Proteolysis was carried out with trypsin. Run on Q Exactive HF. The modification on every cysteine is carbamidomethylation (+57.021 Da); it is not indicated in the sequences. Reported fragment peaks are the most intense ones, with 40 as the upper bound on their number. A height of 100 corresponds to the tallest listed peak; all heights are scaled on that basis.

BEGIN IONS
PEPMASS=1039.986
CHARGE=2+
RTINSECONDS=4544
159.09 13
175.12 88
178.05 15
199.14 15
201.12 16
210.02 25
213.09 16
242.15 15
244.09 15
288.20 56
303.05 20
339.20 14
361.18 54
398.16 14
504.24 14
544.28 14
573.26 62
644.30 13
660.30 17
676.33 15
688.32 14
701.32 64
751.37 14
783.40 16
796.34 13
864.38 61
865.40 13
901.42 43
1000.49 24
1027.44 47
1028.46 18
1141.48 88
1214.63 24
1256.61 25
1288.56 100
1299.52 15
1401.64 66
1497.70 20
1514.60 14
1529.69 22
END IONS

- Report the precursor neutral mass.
  Computed: 2077.957 Da. Method: (m/z − 1.00728) × 2.

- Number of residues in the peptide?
  A total of 18 residues.

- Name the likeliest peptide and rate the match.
  LGTDYKLFNYYGAPDADR 0.90

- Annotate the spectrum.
  - y1+, 175.12
- PD internal, 213.09
- y3+, 361.18
- y5+, 573.26
- y6+, 644.30
- y7+, 701.32
- y8+, 864.38
- y9+, 1027.44
- y10+, 1141.48
- y11+, 1288.56
- y12+, 1401.64

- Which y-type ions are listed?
  y1, y3, y5, y6, y7, y8, y9, y10, y11 and y12.

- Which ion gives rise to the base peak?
  m/z: 1288.56 | Ion: y11+ | Description: the last 11 residues (FNYYGAPDADR), charge 1+

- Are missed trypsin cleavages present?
  Missed sites: 1, after K6.